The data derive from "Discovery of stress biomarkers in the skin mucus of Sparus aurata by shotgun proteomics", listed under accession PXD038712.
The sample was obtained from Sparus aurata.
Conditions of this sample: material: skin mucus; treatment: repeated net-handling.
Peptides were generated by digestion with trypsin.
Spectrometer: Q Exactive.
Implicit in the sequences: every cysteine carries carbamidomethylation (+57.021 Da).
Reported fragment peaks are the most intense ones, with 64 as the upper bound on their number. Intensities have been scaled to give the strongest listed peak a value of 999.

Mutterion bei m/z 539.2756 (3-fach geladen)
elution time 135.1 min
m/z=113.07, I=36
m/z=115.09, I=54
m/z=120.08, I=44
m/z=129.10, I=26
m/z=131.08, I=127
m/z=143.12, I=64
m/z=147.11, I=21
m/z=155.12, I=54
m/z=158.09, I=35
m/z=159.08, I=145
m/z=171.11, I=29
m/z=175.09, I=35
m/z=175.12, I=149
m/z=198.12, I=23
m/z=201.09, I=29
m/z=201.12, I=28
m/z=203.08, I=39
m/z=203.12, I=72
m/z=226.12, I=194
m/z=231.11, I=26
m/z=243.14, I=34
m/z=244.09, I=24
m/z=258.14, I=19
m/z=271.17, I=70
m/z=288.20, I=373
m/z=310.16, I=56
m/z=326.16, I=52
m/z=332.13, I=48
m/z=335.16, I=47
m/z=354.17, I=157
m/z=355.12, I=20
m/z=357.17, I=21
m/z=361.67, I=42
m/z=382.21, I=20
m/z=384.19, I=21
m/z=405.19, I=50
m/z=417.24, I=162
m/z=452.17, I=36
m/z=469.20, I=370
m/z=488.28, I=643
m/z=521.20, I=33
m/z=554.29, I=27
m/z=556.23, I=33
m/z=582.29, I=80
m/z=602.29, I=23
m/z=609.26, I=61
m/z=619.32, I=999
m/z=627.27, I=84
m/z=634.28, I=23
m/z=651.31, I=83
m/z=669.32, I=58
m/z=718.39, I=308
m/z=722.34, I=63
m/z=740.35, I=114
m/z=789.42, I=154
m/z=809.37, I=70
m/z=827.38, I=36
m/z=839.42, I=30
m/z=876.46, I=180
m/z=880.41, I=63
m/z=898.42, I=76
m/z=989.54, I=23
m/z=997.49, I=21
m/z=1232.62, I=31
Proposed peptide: ASPQQDLSAVMAEIR (confidence 0.99)
Elemental formula: C67H114N20O24S; Calculated monoisotopic mass: 1614.8036 Da; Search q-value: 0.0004; Protein: Keratin 15 (krt94, A0A671TYG0); Position in protein: 273-287; Residues the ladder does not order: A1-S2, P3-Q4, Q5-D6
Annotated peaks: y5 (619.32) | y4 (488.28) | y2 (288.20) | internal PQQD (469.20) | y6 (718.39) | internal PQ (226.12) | y8 (876.46) | y3 (417.24) | internal PQQ (354.17) | y7 (789.42) | y1 (175.12) | b2 (159.08) | a2 (131.08) | b7 (740.35) | b6 (627.27) | internal PQQDL (582.29) | b9 (898.42) | internal VM-CO (203.12) | y2-NH3 (271.17) | b8-H2O (809.37) | internal AV-CO (143.12) | b7-H2O (722.34) | b9-H2O (880.41) | b6-H2O (609.26) | internal PQQDLS (669.32) | y5(2+) (310.16) | internal MAE (332.13) | internal MA (203.08) | b8 (827.38) | y1-NH3 (158.09) | internal MA-CO (175.09) | y11 (1232.62) | internal AE (201.09) | internal AV (171.11) | internal LS (201.12) | internal VM (231.11) | internal QD (244.09) | y5-NH3 (602.29) | y9 (989.54) | internal PQ-CO (198.12) | b4 (384.19) | b10 (997.49) | internal QDL (357.17) | internal SAV (258.14)